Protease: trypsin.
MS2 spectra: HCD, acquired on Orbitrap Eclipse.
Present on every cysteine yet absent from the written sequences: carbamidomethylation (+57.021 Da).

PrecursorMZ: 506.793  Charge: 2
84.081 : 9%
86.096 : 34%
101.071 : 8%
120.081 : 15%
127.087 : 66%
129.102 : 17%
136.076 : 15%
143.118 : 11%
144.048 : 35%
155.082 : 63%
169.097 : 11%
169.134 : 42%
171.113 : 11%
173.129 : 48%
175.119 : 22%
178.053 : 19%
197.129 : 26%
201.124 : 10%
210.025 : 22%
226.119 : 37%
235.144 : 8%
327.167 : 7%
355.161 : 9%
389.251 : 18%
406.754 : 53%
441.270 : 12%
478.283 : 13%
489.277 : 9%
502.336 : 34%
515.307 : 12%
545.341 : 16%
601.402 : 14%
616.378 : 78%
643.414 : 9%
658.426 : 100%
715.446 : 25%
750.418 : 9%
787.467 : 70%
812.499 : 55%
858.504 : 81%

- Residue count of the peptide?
  Peptide length = 10 residues.

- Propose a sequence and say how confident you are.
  {"GPAEGVLTLR": 0.99}

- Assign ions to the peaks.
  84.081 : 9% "none"
86.096 : 34% "Imm-L/I"
101.071 : 8% "none"
120.081 : 15% "none"
127.087 : 66% "a2+"
129.102 : 17% "none"
136.076 : 15% "none"
143.118 : 11% "none"
144.048 : 35% "none"
155.082 : 63% "b2+"
169.097 : 11% "int(PA)"
169.134 : 42% "none"
171.113 : 11% "none"
173.129 : 48% "none"
175.119 : 22% "y1+"
178.053 : 19% "none"
197.129 : 26% "none"
201.124 : 10% "none"
210.025 : 22% "none"
226.119 : 37% "b3+"
235.144 : 8% "none"
327.167 : 7% "a4+"
355.161 : 9% "b4+"
389.251 : 18% "y3+"
406.754 : 53% "none"
441.270 : 12% "none"
478.283 : 13% "y9++"
489.277 : 9% "none"
502.336 : 34% "y4+"
515.307 : 12% "none"
545.341 : 16% "none"
601.402 : 14% "y5+"
616.378 : 78% "none"
643.414 : 9% "none"
658.426 : 100% "y6+"
715.446 : 25% "none"
750.418 : 9% "none"
787.467 : 70% "y7+"
812.499 : 55% "none"
858.504 : 81% "y8+"
Probably co-isolated: TVPVASVLAR, 2+, precursor 506.81. Ions: 201.124 (b2+), 545.341 (y5+), 616.378 (y6+), 715.446 (y7+), 812.499 (y8+)